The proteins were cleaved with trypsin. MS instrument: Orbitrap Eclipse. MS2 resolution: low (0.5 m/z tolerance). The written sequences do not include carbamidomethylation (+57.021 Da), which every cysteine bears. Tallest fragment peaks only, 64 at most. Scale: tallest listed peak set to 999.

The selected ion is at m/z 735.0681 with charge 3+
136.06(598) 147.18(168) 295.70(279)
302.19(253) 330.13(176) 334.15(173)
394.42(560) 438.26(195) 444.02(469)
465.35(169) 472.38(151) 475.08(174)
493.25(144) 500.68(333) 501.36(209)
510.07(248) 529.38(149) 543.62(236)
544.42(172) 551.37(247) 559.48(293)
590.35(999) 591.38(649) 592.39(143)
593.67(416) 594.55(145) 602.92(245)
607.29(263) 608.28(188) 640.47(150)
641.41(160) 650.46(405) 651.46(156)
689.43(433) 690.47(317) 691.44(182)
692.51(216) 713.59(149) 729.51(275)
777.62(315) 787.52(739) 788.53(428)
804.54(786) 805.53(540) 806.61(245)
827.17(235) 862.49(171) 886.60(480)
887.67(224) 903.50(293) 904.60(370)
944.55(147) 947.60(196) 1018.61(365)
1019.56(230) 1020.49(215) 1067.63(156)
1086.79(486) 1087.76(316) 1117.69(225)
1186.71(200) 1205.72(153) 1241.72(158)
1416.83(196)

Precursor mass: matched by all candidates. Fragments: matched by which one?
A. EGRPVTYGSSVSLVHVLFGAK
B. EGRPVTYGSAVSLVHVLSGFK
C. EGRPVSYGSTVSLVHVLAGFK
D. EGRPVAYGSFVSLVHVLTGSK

EGRPVTYGSAVSLVHVLSGFK, labeled B. The number of matched b and y ions is 3 for A, 22 for B, 1 for C and 2 for D.

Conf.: 0.99
Marked peaks: 787.52 -> y7, 136.06 -> imm Y, 394.42 -> y7 2+, 1086.79 -> y10, 886.60 -> y8, 444.02 -> y8 2+, 788.53 -> y7 13C, 593.67 -> y11 2+, 650.46 -> y6, 1018.61 -> b10, 1087.76 -> y10 13C, 777.62 -> b15 2+, 559.48 -> b11 2+, 729.51 -> p-H2O 3+, 510.07 -> b10 2+, 551.37 -> y5, 602.92 -> b12 2+, 827.17 -> b16 2+, 1019.56 -> b10 13C, 1117.69 -> b11, 887.67 -> y8 13C, 1416.83 -> b14, 947.60 -> b9, 438.26 -> y4, 147.18 -> y1, 651.46 -> y6 13C, 640.47 -> b6